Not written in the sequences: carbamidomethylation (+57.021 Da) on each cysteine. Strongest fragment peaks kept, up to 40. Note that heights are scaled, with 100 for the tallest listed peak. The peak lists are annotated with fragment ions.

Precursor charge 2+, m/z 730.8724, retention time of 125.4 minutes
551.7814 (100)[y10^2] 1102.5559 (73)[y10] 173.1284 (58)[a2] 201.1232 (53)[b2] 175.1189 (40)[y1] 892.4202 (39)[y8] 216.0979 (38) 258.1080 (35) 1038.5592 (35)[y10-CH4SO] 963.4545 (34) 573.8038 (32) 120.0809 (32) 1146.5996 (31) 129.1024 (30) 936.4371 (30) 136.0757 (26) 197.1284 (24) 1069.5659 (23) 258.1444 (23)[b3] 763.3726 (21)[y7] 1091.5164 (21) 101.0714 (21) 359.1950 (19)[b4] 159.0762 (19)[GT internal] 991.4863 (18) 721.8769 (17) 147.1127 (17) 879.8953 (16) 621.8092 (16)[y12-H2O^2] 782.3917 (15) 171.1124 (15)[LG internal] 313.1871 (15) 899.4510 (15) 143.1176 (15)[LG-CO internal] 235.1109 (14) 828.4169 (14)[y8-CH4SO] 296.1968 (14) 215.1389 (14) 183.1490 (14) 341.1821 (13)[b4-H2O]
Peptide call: SLGTPLEAM(+15.99)AEAVR (confidence 90%)
Chemical formula: C61H105N17O22S; Theoretical neutral mass: 1459.7341 Da; Share of listed intensity explained: 50%; Cleavages seen: 6 of 13; Observed mass: 1459.730 Da; Order not shown by the fragments: S1-L2, P5-L6, A8-V13

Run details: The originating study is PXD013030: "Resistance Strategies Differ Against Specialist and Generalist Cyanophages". Sample conditions: organism: Synechococcus; treatment: cyanophage infection. The digest was prepared with trypsin. MS/MS on Q Exactive, fragmentation by HCD.